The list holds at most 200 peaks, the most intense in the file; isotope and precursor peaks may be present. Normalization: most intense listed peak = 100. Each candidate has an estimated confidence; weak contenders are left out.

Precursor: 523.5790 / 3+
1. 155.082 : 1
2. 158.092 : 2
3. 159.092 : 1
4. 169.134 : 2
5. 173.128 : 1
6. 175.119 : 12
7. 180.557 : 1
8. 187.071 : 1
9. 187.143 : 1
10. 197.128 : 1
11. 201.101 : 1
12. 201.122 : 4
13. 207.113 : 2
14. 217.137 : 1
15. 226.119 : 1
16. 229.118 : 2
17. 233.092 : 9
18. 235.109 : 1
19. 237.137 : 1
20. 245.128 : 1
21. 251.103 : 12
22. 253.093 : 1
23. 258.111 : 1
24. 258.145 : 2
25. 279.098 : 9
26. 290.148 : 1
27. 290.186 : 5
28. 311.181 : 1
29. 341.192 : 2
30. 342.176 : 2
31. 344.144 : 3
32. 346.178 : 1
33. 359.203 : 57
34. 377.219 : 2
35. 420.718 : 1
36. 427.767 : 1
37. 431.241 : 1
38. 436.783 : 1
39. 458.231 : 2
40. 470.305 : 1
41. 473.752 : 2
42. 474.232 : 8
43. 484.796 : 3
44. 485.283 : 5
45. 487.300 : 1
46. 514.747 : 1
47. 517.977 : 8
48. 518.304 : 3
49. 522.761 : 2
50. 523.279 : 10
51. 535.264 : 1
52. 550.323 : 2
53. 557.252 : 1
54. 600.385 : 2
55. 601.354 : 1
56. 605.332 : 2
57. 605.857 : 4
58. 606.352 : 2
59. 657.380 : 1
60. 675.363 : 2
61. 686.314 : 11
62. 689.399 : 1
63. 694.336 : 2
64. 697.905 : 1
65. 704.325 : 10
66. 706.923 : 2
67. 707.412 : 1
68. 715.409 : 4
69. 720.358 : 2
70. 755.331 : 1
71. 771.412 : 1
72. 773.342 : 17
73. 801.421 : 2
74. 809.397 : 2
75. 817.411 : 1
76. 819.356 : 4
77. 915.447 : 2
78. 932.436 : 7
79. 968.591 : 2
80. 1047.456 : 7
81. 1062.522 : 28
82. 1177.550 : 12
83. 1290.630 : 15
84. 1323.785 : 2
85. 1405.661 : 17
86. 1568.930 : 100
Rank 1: YDLDFK(me)SPDDPSR - 0.90
Monoisotopic mass: 1567.7155 Da | Error: -0.2 ppm | Matched intensity: 49% | Backbone bonds with an ion: 10 of 12 | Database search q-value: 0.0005 | Species: Homo sapiens | Observed mass: 1567.715 Da | Order taken from the database: P8-D9, P11-S12
Labelled peaks: 359.20 y3, 1062.52 y9, 773.34 y7, 1405.66 y12, 1290.63 y11, 251.10 a2, 175.12 y1, 1177.55 y10, 686.31 y6, 279.10 b2, 474.23 y4, 290.19 int. FK(me), 201.12 int. DL-CO, 344.14 int. DLD, 342.18 y3-NH3, 229.12 int. DL, 458.23 y8++, 158.09 y1-NH3, 915.45 y8, 341.19 y3-H2O, 377.22 int. FK(me)S, 755.33 y7-H2O, 245.13 y2-NH3

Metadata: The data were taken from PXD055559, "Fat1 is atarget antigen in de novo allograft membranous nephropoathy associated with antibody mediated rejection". The sample comes from Homo sapiens. Enzyme: trypsin. Instrument = Q Exactive.